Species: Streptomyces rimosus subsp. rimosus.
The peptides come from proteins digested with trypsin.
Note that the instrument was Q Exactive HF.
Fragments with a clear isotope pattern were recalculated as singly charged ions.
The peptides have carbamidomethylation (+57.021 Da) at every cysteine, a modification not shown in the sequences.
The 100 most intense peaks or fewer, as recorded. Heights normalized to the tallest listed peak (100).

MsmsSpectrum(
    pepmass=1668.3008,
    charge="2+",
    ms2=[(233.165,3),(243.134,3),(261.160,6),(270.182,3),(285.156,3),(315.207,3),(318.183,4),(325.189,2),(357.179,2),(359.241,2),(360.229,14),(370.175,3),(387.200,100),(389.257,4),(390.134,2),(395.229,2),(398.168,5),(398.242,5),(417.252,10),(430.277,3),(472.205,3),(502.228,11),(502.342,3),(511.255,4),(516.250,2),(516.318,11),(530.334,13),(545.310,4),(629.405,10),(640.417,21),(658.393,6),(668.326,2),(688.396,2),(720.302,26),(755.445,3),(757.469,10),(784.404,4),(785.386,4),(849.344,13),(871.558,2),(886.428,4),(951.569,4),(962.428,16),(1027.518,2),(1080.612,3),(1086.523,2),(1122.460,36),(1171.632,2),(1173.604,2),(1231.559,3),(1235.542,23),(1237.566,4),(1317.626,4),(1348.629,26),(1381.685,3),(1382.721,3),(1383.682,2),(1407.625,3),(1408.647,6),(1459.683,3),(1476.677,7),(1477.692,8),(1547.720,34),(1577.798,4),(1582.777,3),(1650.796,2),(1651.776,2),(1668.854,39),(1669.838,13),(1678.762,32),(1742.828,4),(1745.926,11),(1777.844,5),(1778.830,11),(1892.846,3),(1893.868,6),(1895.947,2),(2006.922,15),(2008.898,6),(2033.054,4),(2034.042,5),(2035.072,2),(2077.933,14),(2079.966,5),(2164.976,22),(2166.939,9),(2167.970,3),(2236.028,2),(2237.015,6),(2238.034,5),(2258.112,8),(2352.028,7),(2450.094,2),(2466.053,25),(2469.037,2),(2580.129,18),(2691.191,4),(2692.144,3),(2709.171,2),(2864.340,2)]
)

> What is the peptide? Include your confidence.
{"VIFLGVQIDDASANDVMAQLLCLESMDPDR": "very strong"}

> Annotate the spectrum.
ion	m/z
y3 +PDR	387.200
y4 +D	502.228
y6 +SM	720.302
y7 +E	849.344
y8 +L	962.428
y9 +C	1122.460
y10 +L	1235.542
y11 +L	1348.629
y12 +Q	1476.677
y13 +A	1547.720
y14 +M	1678.762
y15 +V	1777.844
y16 +D	1892.846
y17 +N	2006.922
y18 +A	2077.933
y19 +S	2164.976
y20 +A	2236.028
y22 +DD	2466.053
b3 +VIF	360.229
b5 +LG	530.334
b6 +V	629.405
b7 +Q	757.469
b11	1171.632
y3-NH3	370.175
a5	502.342
internal-IF-CO	233.165
internal-LE	243.134
internal-IF	261.160
internal-LGV	270.182
internal-GVQ	285.156
internal-FLG	318.183
internal-QID	357.179
internal-LGVQ	398.242
internal-FLGV	417.252
internal-QIDD	472.205
internal-LCLE	516.250
y12 iso1	1477.692
y20 iso1	2237.015
y20 iso2	2238.034